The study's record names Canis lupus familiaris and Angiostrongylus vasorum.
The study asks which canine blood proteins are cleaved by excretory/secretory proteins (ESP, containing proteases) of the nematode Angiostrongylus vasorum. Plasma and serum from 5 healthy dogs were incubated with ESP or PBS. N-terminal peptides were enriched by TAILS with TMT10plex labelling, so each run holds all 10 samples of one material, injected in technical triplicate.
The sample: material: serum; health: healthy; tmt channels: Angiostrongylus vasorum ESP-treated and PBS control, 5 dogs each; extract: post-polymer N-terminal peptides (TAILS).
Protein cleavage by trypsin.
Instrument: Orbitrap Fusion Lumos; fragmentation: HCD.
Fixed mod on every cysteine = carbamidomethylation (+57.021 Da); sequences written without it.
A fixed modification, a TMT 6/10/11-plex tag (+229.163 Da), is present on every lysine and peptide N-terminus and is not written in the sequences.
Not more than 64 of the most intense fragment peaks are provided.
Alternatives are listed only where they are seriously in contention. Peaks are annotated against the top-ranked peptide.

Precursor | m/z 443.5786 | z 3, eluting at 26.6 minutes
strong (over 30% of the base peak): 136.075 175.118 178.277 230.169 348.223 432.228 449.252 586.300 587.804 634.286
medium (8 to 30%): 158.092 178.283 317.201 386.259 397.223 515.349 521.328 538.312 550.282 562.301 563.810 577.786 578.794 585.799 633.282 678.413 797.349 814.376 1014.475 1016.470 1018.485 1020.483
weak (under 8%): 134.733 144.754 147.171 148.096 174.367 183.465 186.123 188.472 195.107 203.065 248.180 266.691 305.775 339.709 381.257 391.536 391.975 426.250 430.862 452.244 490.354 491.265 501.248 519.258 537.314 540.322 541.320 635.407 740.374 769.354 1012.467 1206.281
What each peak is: 175.12 -> y1 +R, 266.69 -> y2 2+ +K, 348.22 -> y3 2+ +Y, 449.25 -> y5 2+ +SD, 317.20 -> b1 +S, 432.23 -> b2 +D, 519.26 -> b3 +S, 634.29 -> b4 +D, 797.35 -> b5 +Y, 158.09 -> y1-NH3, 515.35 -> y2-NH3, 678.41 -> y3-NH3, 339.71 -> y3-NH3 2+, 397.22 -> y4-NH3 2+, 501.25 -> b3-H2O, 491.27 -> a3, 769.35 -> a5, 203.07 -> internal DS, 521.33 -> internal YK, 136.08 -> imm. Y, 230.17 -> cleaved tag
Candidate: SDSDYKR (prob. 99%)
PTMs: only the fixed ones
Measured neutral mass: 1327.714 Da
Termini: one end was not made by the enzyme
Residues whose order the peaks leave open: none